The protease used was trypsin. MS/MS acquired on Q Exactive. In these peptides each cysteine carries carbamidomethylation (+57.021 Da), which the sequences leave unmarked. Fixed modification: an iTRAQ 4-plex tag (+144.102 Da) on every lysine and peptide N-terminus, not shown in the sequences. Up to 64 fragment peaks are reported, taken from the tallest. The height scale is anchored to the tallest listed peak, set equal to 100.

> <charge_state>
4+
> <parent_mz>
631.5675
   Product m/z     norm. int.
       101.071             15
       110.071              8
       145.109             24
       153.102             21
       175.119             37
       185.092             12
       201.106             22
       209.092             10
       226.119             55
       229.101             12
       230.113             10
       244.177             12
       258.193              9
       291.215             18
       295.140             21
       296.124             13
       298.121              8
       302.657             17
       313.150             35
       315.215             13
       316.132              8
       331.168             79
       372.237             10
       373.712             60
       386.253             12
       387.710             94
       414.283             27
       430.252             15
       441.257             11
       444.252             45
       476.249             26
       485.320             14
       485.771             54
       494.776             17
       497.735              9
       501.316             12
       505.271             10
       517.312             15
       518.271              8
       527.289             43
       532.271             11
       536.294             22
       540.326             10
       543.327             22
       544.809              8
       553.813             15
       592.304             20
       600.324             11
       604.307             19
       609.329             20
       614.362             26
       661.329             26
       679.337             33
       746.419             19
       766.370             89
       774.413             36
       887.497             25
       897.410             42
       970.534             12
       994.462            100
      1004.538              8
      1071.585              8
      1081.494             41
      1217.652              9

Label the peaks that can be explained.
  994.46 y9
  387.71 b6^2+
  766.37 y7
  331.17 b5^2+
  226.12 int QP
  485.77 b8-H2O^2+
  444.25 b7^2+
  897.41 y8
  1081.49 y10
  175.12 y1
  774.41 b6
  313.15 int PQS
  679.34 y6
  661.33 b5
  476.25 b3
  887.50 b7
  145.11 intact tag
  201.11 int PM-CO
  536.29 b9-H2O^2+
  295.14 int PQS-H2O
  592.30 y5
  609.33 b10^2+
  604.31 b4
  746.42 a6
  302.66 b4^2+
  494.78 b8^2+
  101.07 Q immonium
  185.09 int SP
  229.10 int PM
  970.53 b8-H2O
  600.32 b10-H2O^2+
  505.27 y4
  230.11 int TQ
  1217.65 b10
  497.74 y9^2+
  316.13 int SPM
  298.12 int SPM-H2O
  1071.59 b9-H2O
  110.07 H immonium

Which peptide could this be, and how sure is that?
HGHQGLLTTQPQSPMSSSTTQR (confidence 0.99)

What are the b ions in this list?
b3, b4, b5, b6, b7, b8 and b10.

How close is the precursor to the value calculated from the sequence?
Since the calculated m/z is 631.5677, the error works out to -0.3 ppm.

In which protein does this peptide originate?
Sperm-associated antigen 8 (Spag8, Q3V0Q6), residues 296 to 317.

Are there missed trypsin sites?
It has none.